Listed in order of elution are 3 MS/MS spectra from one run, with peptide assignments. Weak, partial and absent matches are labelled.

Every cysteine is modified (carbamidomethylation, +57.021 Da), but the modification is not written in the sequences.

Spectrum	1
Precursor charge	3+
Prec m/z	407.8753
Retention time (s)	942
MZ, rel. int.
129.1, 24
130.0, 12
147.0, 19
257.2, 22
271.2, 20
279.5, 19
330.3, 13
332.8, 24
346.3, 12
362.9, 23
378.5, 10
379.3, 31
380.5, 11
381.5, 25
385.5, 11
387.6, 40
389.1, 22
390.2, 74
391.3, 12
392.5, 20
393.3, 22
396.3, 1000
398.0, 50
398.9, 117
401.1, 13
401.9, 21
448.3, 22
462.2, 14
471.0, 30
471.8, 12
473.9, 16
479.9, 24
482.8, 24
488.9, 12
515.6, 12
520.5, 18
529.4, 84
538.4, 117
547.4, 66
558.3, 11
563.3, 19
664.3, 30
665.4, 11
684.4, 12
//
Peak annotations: none made
Assignment: no peptide assigned

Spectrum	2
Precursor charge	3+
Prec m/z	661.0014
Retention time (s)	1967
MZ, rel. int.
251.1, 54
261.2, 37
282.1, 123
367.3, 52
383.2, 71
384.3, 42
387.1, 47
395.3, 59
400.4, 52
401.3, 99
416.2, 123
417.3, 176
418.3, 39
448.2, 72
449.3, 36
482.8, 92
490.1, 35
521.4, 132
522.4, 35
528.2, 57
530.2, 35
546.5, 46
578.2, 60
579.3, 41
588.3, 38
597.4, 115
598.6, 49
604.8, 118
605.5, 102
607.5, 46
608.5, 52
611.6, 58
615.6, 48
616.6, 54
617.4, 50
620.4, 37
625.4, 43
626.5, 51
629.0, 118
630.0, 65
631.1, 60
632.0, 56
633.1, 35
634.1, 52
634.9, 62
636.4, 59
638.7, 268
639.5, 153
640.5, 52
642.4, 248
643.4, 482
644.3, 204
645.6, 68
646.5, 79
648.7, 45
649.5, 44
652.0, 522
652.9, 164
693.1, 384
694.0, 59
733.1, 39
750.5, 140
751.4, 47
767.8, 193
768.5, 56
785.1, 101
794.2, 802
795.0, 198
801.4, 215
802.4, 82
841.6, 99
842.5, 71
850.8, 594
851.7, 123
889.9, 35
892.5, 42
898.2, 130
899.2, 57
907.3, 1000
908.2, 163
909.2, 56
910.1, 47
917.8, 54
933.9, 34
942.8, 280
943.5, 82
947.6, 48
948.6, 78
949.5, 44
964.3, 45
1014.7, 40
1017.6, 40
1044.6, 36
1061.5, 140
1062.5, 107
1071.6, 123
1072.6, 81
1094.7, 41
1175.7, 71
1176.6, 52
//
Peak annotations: [(282.1, "b3"), (395.3, "b4"), (401.3, "y7(2+)"), (448.2, "y4"), (482.8, "y8(2+)"), (597.4, "b6"), (598.6, "b6 M+1"), (629.0, "y16(3+)"), (693.1, "y11(2+)"), (750.5, "y12(2+)"), (767.8, "b13(2+)"), (785.1, "y13-18(2+)"), (794.2, "y13(2+)"), (801.4, "y7"), (802.4, "y7 M+1"), (841.6, "y14-18(2+)"), (850.8, "y14(2+)"), (907.3, "y15(2+)"), (942.8, "y16(2+)"), (1017.6, "b9")]
Assignment: PALISDYKEYHTDTTVK [0.99]

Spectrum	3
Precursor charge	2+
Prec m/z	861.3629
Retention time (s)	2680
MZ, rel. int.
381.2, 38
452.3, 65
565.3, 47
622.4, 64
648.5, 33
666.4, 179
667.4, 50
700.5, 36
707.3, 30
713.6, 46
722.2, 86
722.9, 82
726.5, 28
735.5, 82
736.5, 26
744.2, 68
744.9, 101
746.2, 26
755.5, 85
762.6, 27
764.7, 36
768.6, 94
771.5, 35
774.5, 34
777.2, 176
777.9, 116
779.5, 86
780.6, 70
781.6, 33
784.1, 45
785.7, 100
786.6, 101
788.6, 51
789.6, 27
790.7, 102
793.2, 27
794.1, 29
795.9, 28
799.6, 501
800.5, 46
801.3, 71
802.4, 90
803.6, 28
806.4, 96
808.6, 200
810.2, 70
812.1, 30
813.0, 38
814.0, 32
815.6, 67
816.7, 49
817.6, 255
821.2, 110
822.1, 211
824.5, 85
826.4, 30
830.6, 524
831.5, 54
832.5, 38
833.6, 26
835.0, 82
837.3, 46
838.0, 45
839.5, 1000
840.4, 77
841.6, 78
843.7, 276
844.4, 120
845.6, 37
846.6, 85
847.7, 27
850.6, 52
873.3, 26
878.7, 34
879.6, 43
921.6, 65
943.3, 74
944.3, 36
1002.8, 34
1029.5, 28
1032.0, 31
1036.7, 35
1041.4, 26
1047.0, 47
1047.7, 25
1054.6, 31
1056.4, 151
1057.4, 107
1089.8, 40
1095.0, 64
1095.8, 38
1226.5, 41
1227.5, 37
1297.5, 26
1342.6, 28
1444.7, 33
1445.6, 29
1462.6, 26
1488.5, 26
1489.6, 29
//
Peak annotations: [(381.2, "y3"), (452.3, "y4"), (565.3, "y5"), (648.5, "y6-18"), (666.4, "y6"), (735.5, "y14-18(2+)"), (779.5, "y7"), (801.3, "b7"), (850.6, "y8"), (921.6, "y9"), (943.3, "b9"), (944.3, "b9 M+1"), (1036.7, "y10"), (1056.4, "b10"), (1057.4, "b10 M+1"), (1488.5, "b14"), (1489.6, "b14 M+1")]
Assignment: YAGPEDDAAITLAFSK + an iron(III) ion in place of three protons (+52.911 Da) (site open) [0.40]

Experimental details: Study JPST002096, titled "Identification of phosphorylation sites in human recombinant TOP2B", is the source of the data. Species sampled: Homo sapiens. The study asks how ERK1 and ERK2 regulate TOP2B during immediate early gene transcription. Recombinant deubiquitinated human TOP2B purified from HEK293 cells was phosphorylated in vitro by ERK1 or ERK2 forms, or given kinase storage buffer only, and the TOP2B gel band was analysed to map phosphorylation sites. Recorded for this sample: strain: HEK293 (protein source); material: recombinant deubiquitinated TOP2B protein, gel band; method: nano C18 LC-MS/MS, LTQ-Orbitrap Velos Pro, CID top-10. The proteins underwent trypsin digestion. Note that fragmentation was by CID. Fragments were measured at unit resolution, so match them within 0.5 m/z.